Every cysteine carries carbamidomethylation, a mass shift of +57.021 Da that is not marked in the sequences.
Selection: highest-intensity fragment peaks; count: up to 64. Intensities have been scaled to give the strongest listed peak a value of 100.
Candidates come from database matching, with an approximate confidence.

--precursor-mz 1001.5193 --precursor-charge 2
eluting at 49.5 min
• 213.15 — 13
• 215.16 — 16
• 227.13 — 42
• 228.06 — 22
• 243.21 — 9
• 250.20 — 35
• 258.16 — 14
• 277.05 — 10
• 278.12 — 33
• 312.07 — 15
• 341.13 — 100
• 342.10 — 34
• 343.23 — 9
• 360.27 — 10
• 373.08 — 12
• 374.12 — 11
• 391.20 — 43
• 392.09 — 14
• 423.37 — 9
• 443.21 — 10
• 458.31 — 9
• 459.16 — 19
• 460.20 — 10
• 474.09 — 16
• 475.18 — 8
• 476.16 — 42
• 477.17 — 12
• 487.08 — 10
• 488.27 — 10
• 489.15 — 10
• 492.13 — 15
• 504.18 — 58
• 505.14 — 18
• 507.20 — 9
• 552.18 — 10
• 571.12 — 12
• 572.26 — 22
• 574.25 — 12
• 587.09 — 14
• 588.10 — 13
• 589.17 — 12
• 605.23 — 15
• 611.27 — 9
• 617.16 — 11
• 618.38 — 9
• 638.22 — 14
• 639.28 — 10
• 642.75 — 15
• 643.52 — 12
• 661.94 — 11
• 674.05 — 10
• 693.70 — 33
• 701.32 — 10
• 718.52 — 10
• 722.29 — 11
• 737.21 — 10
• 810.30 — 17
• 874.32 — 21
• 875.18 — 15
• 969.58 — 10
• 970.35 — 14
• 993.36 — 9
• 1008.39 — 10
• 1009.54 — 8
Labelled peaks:
360.27	y3 +QGR
507.20	y4 +M(+15.99)
638.22	y5 +M
737.21	y6 +V
874.32	y7 +H
642.75	y11 2+
693.70	y12 2+ +T
227.13	b2 +LL
341.13	b3 +N
504.18	b4 +Y
617.16	b5 +I
718.52	b6 +T
701.32	b6-NH3
476.16	a4
487.08	b4-NH3 or y8 2+
505.14	b4 13C
875.18	y7 13C
Sequences that fit:
* LLNYITPDVVHVMM(+15.99)QGR, probability 0.80
* LLNYITPDVVHVM(+15.99)MQGR, probability 0.15
Same sequence; the site is what is uncertain.
Source protein: Vegetative protein 296 (sufC, P80866)
Location: 209-225

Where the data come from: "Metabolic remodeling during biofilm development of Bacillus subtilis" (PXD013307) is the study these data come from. The sample derives from Bacillus subtilis subsp. subtilis NCIB 3610 = ATCC 6051 = DSM 10. Experimental condition: strain: NCIB 3610; material: pellicle biofilm cells; time: 28 h. enzyme=trypsin. Frag. method: HCD. Fragment masses are of low resolution, good to about 0.5 m/z.